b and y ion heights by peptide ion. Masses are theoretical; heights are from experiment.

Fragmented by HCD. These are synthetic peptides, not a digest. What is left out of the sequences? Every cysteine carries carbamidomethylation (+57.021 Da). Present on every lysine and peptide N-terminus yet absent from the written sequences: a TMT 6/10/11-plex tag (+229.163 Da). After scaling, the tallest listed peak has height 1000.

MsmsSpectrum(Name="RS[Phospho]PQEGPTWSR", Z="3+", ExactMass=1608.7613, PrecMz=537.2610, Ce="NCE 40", moz=[175.119, 193.639, 262.151, 277.138, 323.669, 386.271, 389.694, 448.230, 454.215, 482.726, 529.257, 549.278, 646.331, 703.352, 832.395, 960.453, 1057.506], RelativeIntensity=[1000, 410, 120, 460, 130, 70, 160, 220, 150, 110, 80, 210, 370, 780, 370, 100, 350], annotation=["y1+", "b1++", "y2+", "b2++", "y5++", "b1+", "b4++", "y3+", "b5++", "b6++", "y9++", "y4+", "y5+", "y6+", "y7+", "y8+", "y9+"])

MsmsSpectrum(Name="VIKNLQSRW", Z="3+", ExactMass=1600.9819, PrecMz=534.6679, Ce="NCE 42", moz=[205.097, 329.239, 361.198, 400.294, 442.323, 448.230, 457.315, 513.857, 576.289, 577.887, 621.403, 637.383, 689.373, 803.416], RelativeIntensity=[190, 540, 40, 360, 230, 120, 1000, 480, 150, 420, 440, 250, 140, 220], annotation=["y1+", "b1+", "y2+", "b3++", "b2+", "y3+", "b4++", "b5++", "y4+", "b6++", "b7++", "y8++", "y5+", "y6+"])

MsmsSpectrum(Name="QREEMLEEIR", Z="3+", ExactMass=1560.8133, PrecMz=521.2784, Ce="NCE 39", moz=[175.119, 257.669, 288.203, 322.190, 358.229, 386.711, 417.246, 452.231, 508.773, 514.330, 546.288, 573.295, 602.803, 637.816, 659.372, 694.358, 772.415, 790.413, 903.456, 919.455, 1016.540, 1048.498, 1145.582], RelativeIntensity=[1000, 130, 900, 110, 180, 460, 170, 220, 250, 30, 260, 410, 20, 170, 280, 40, 80, 170, 80, 90, 40, 110, 60], annotation=["y1+", "b2++", "y2+", "b3++", "b1+", "b4++", "y3+", "b5++", "b6++", "b2+", "y4+", "b7++", "y9++", "b8++", "y5+", "b9++", "b4+", "y6+", "b5+", "y7+", "b6+", "y8+", "b7+"])

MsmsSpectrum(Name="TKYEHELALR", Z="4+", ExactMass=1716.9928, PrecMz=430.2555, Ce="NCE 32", moz=[175.119, 288.203, 331.218, 344.742, 359.240, 369.716, 373.218, 416.233, 426.273, 453.927, 472.324, 477.606, 490.794, 515.301, 559.324, 601.367, 623.845, 738.426, 980.582], RelativeIntensity=[290, 70, 20, 90, 230, 60, 280, 190, 160, 50, 400, 30, 1000, 30, 330, 290, 70, 30, 20], annotation=["y1+", "y2+", "b1+", "b2++", "y3+", "y6++", "b5+++", "b6+++", "b3++", "b7+++", "y4+", "b8+++", "b4++", "b9+++", "b5++", "y5+", "b6++", "y6+", "b4+"])

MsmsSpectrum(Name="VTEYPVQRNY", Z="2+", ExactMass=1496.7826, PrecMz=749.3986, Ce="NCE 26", moz=[182.081, 296.124, 329.239, 430.286, 452.225, 559.329, 580.284, 601.840, 658.862, 722.392, 776.405, 819.445, 918.513, 939.468, 1046.572, 1068.511, 1169.559], RelativeIntensity=[30, 60, 700, 180, 90, 720, 70, 530, 460, 960, 600, 90, 400, 650, 180, 160, 1000], annotation=["y1+", "y2+", "b1+", "b2+", "y3+", "b3+", "y4+", "b8++", "b9++", "b4+", "y6+", "b5+", "b6+", "y7+", "b7+", "y8+", "y9+"])

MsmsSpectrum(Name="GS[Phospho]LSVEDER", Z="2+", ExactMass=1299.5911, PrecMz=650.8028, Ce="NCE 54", moz=[175.119, 287.192, 304.162, 419.188, 454.190, 548.231, 734.332], RelativeIntensity=[910, 260, 1000, 40, 10, 10, 10], annotation=["y1+", "b1+", "y2+", "y3+", "b2+", "y4+", "y6+"])

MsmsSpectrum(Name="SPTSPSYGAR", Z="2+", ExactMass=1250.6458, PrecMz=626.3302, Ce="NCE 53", moz=[175.119, 246.156, 303.178, 317.202, 414.255, 466.241, 515.303, 553.273, 602.335, 650.326, 737.358, 786.419, 838.405, 935.458], RelativeIntensity=[1000, 90, 130, 860, 20, 130, 270, 60, 410, 180, 80, 90, 50, 70], annotation=["y1+", "y2+", "y3+", "b1+", "b2+", "y4+", "b3+", "y5+", "b4+", "y6+", "y7+", "b6+", "y8+", "y9+"])

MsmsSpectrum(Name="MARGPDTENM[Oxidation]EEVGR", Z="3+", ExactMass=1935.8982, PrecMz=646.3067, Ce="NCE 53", moz=[175.119, 232.140, 294.678, 323.189, 331.209, 361.211, 371.715, 429.229, 432.248, 460.251, 479.753, 544.274, 589.294, 601.295, 753.336, 857.450, 1087.540], RelativeIntensity=[1000, 330, 200, 60, 440, 920, 30, 540, 520, 190, 40, 70, 80, 60, 10, 70, 10], annotation=["y1+", "y2+", "b3++", "b4++", "y3+", "b1+", "b5++", "b6++", "b2+", "y4+", "b7++", "b8++", "y5+", "b9++", "y13++", "b6+", "b8+"])

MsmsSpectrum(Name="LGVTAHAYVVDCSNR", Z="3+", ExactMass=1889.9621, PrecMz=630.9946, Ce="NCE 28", moz=[175.119, 289.162, 343.254, 376.194, 400.276, 404.748, 440.266, 499.344, 521.798, 536.225, 571.332, 600.392, 610.777, 620.866, 651.252, 671.429, 678.380, 750.320, 808.488, 849.388, 879.525, 1012.452, 1083.489, 1220.548], RelativeIntensity=[120, 10, 30, 20, 40, 830, 650, 110, 260, 330, 70, 310, 30, 20, 190, 1000, 40, 370, 40, 330, 20, 530, 390, 20], annotation=["y1+", "y2+", "b1+", "y3+", "b2+", "b6++", "b7++", "b3+", "b8++", "y4+", "b9++", "b4+", "y10++", "b10++", "y5+", "b5+", "b11++", "y6+", "b6+", "y7+", "b7+", "y8+", "y9+", "y10+"])

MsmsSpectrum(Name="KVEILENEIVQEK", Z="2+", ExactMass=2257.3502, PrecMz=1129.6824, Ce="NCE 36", moz=[376.276, 505.318, 585.879, 587.428, 633.377, 686.497, 707.421, 732.445, 815.539, 845.529, 928.623, 1041.707, 1088.615, 1170.750, 1217.657, 1284.793, 1330.742, 1413.835, 1526.919, 1572.868, 1625.988, 1671.937, 1883.089], RelativeIntensity=[1000, 440, 80, 760, 770, 340, 760, 520, 530, 160, 370, 370, 120, 300, 110, 110, 160, 410, 410, 120, 170, 310, 140], annotation=["y1+", "y2+", "b6++", "b1+", "y3+", "b2+", "b8++", "y4+", "b3+", "y5+", "b4+", "b5+", "y7+", "b6+", "y8+", "b7+", "y9+", "b8+", "b9+", "y11+", "b10+", "y12+", "b12+"])

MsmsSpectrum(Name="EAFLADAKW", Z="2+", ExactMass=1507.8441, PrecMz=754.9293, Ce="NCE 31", moz=[205.097, 359.213, 430.250, 562.355, 577.318, 633.392, 652.884, 690.402, 748.419, 761.440, 819.456, 876.466, 932.540, 947.504, 1079.609, 1150.646], RelativeIntensity=[30, 500, 460, 160, 460, 1000, 160, 330, 270, 240, 340, 760, 200, 130, 100, 280], annotation=["y1+", "b1+", "b2+", "y2+", "b3+", "y3+", "b8++", "b4+", "y4+", "b5+", "y5+", "b6+", "y6+", "b7+", "y7+", "y8+"])

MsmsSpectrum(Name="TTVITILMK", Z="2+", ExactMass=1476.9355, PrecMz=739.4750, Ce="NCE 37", moz=[331.218, 376.276, 432.266, 507.316, 531.334, 620.400, 644.418, 733.484, 745.466, 834.532, 858.550, 947.616, 971.634, 1046.684, 1102.674, 1147.732], RelativeIntensity=[470, 790, 700, 620, 1000, 820, 720, 380, 780, 860, 540, 580, 510, 220, 150, 280], annotation=["b1+", "y1+", "b2+", "y2+", "b3+", "y3+", "b4+", "y4+", "b5+", "y5+", "b6+", "y6+", "b7+", "y7+", "b8+", "y8+"])

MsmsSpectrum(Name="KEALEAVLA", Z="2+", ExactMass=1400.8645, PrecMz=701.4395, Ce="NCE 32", moz=[203.139, 450.800, 515.321, 550.839, 600.374, 656.916, 787.508, 900.592, 1029.635, 1100.672, 1199.740], RelativeIntensity=[60, 60, 410, 1000, 740, 170, 10, 10, 30, 40, 30], annotation=["y2+", "b4++", "b5++", "b6++", "b7++", "b8++", "b3+", "b4+", "b5+", "b6+", "b7+"])